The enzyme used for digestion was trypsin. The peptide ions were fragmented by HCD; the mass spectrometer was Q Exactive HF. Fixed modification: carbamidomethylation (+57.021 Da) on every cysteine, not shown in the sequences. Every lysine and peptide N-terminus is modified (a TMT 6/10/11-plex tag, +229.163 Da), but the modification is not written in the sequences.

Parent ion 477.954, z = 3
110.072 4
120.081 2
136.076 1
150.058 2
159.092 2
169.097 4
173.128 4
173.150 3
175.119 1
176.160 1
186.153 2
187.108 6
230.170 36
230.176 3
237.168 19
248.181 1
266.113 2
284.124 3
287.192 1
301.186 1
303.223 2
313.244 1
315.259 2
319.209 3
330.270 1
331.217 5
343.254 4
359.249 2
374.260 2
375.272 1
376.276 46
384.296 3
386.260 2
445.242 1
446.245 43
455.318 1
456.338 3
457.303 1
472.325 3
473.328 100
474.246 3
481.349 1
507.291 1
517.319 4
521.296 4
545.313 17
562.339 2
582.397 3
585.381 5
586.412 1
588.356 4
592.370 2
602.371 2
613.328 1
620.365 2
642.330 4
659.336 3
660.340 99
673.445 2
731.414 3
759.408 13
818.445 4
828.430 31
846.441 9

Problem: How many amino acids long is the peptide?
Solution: Length: 9 residues.

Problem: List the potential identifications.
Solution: TDVDVSLPK (99%)

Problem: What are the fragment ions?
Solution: 169.097 -> internal VS-H2O, 187.108 -> internal VS, 230.170 -> cleaved tag, 237.168 -> y2 2+, 303.223 -> a1, 331.217 -> b1, 359.249 -> y1-NH3, 376.276 -> y1, 446.245 -> b2, 455.318 -> y2-H2O, 473.328 -> y2, 517.319 -> a3, 545.313 -> b3, 586.412 -> y3, 642.330 -> b4-H2O, 660.340 -> b4, 673.445 -> y4, 731.414 -> a5, 759.408 -> b5, 818.445 -> a6, 828.430 -> b6-H2O, 846.441 -> b6

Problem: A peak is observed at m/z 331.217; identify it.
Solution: The ion observed at m/z 331.217 is b1. It represents the first residue (T), charge 1+.